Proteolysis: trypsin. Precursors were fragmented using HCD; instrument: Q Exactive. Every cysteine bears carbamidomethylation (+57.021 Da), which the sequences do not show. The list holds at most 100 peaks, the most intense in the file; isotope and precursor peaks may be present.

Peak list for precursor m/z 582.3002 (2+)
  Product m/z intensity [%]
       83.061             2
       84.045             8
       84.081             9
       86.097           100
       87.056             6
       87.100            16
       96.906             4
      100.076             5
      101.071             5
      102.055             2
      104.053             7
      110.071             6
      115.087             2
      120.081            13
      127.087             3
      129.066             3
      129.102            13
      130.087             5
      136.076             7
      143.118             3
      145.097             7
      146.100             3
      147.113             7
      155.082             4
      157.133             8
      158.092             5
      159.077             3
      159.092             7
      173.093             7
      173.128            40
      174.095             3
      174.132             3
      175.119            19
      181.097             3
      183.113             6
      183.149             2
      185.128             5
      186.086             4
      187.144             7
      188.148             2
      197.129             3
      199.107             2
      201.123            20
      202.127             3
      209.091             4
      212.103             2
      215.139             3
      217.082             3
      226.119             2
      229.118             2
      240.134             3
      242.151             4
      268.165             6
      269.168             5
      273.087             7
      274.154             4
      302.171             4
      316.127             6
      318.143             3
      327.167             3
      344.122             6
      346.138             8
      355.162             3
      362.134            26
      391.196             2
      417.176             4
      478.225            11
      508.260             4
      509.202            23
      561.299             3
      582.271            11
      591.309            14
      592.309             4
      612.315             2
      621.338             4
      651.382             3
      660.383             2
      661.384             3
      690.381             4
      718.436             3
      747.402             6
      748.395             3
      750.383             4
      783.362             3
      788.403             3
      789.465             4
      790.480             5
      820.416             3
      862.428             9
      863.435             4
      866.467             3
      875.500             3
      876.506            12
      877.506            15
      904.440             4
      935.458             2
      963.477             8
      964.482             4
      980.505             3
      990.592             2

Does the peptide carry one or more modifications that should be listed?
Yes; deamidation on N4.

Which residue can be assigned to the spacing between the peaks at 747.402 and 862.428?
The observed gap, 115.026, agrees with the residue mass of asparagine (N) with deamidation, 115.027.

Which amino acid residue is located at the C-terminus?
Arginine, written R.

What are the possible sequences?
1. SLTN[Deamidated]GVISTDR [high]

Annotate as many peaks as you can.
immonium L/I: 86.097
a2: 173.128
b2: 201.123
y1: 175.119
immonium L/I 13C: 87.100
y5: 591.309
y4: 478.225
y8: 862.428
y9: 963.477
y7: 747.402
b2-H2O: 183.113
y1-NH3: 158.092
y8 13C: 863.435
y9 13C: 964.482
b3: 302.171
y5 13C: 592.309
y6: 690.381
a2 13C: 174.132
b2 13C: 202.127
y3: 391.196

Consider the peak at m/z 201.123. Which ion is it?
You are looking at b2 at m/z 201.123, which corresponds to the first 2 residues (SL), charge 1+.

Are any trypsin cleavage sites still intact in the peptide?
No missed cleavages.